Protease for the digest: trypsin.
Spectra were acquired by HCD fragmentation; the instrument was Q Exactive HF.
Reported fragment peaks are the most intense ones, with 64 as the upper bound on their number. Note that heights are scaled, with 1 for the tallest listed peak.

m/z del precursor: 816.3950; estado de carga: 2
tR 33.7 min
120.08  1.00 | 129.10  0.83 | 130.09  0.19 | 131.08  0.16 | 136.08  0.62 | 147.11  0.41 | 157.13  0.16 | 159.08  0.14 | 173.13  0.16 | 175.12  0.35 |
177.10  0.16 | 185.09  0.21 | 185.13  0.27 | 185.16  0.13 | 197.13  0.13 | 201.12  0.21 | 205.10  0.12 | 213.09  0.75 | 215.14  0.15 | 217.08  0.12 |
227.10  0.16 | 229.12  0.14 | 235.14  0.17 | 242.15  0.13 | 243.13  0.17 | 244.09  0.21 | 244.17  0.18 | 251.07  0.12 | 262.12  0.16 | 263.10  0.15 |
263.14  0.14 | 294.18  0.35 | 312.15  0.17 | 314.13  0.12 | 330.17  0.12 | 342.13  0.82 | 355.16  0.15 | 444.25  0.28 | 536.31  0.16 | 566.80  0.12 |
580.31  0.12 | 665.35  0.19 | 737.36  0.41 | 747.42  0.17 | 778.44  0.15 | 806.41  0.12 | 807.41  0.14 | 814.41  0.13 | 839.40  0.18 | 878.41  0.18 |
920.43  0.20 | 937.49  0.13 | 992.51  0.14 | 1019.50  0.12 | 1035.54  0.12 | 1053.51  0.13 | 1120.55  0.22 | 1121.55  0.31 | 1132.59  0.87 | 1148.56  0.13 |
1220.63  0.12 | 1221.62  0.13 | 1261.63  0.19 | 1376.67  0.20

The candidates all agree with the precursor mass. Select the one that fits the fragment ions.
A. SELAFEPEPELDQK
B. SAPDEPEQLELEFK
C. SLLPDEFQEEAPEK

The answer is B.

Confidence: 0.99
Fragment matches: 147.11 -> y_1, 294.18 -> y_2, 536.31 -> y_4, 665.35 -> y_5, 778.44 -> y_6, 1035.54 -> y_8, 1132.59 -> y_9, 566.80 -> y_9^2, 1261.63 -> y_10, 1376.67 -> y_11, 737.36 -> y_12^2, 159.08 -> b_2, 129.10 -> y_1-H2O, 130.09 -> y_1-NH3, 131.08 -> a_2, 342.13 -> int PDE, 355.16 -> int PEQ, 120.08 -> imm(F)